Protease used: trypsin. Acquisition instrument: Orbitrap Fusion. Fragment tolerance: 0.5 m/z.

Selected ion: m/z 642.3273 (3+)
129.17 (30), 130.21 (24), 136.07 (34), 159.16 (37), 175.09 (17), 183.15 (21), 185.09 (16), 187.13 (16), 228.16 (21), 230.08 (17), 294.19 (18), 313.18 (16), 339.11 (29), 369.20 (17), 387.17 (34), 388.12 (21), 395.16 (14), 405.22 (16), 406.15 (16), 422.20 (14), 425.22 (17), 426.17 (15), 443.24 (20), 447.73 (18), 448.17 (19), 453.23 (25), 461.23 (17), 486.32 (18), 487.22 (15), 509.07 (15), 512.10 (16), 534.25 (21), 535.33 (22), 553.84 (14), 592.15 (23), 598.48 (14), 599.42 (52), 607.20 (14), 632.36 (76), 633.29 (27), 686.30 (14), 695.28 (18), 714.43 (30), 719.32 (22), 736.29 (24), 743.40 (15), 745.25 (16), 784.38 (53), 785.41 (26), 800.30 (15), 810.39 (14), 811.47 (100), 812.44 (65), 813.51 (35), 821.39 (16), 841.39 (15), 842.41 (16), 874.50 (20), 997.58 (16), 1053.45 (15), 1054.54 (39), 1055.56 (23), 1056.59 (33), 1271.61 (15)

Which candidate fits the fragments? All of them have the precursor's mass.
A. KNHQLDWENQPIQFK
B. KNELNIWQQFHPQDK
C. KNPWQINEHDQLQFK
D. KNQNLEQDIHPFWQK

Option A.

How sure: 99%
Marked peaks: y5 632.36, Imm-W 159.16, y1-H2O 129.17, y5 iso1 633.29, b6 736.29, b6-NH3 719.32, y4 535.33, y7 874.50, y2 294.19, y3-NH3 405.22, y13(2+) 842.41, y6-NH3 or b12-H2O(2+) 743.40, y3 422.20